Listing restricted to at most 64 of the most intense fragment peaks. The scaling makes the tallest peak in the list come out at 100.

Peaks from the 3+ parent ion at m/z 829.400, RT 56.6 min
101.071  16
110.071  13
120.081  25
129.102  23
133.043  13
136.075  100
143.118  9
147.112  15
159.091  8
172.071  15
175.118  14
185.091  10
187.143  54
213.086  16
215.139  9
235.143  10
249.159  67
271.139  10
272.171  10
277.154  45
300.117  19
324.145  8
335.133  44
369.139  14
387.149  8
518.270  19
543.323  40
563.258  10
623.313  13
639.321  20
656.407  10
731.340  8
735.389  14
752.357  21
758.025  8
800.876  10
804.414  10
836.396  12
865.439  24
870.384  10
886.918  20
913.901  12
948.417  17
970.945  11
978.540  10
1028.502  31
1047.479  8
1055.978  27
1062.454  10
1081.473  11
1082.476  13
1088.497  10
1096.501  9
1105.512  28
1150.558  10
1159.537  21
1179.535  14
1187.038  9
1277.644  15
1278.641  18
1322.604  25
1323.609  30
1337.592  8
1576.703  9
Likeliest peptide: IYVGNLSYDVEDKDLEDHFSK (prob. 90%)
Modified residues: none
Molecular formula: C111H164N26O39
Explained peaks:
- 110.071: imm H
- 120.081: imm F
- 129.102: y1-H2O+
- 136.075: imm Y
- 147.112: y1+
- 249.159: a2+
- 271.139: int. VGN
- 277.154: b2+
- 518.270: y4+
- 731.340: y12++
- 870.384: y14++
- 913.901: y15++
- 1055.978: y18++
- 1096.501: y19-H2O++
- 1105.512: y19++
- 1187.038: y20++
- 1576.703: y13+

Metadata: Organism(s): Actinia fragacea. Recorded for this sample: material: nematocysts; extract: SDT buffer protein extract, trypsin digest. Enzyme: trypsin. These spectra were measured on Q Exactive HF.